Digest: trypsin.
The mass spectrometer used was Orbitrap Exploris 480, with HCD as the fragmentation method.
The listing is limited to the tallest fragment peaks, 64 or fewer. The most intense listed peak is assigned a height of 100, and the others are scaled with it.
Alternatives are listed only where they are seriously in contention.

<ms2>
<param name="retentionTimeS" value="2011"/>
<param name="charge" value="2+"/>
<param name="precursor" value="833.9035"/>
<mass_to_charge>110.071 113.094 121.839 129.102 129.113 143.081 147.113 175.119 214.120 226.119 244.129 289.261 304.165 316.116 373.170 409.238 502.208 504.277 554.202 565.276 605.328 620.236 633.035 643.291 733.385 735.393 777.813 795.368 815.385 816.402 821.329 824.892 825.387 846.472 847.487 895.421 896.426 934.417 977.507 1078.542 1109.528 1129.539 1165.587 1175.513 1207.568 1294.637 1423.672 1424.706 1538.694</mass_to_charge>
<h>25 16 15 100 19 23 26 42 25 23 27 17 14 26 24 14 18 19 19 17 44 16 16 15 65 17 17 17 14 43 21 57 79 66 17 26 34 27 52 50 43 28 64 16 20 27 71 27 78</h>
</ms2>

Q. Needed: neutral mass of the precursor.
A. Result 1665.792 Da; calc: (m/z − 1.00728) × 2.

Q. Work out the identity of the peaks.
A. 175.119 is y1 | 304.165 is y2 | 504.277 is y4 | 605.328 is y5 | 733.385 is y6 | 846.472 is y7 | 977.507 is y8 | 1078.542 is y9 | 1165.587 is y10 | 1294.637 is y11 | 1423.672 is y12 | 1538.694 is y13 | 244.129 is b2 | 373.170 is b3 | 502.208 is b4 | 821.329 is b7 | 934.417 is b8 | 226.119 is b2-H2O | 824.892 is p-H2O(2+) | 825.387 is p-NH3(2+) | 129.113 is imm. R

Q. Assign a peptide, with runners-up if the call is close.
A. KDEESTMLQTSLER, probability 0.99

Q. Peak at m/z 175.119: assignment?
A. m/z 175.119 corresponds to y1, i.e. the last residue (R), charge 1+.

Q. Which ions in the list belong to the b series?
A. b2, b3, b4, b7 and b8.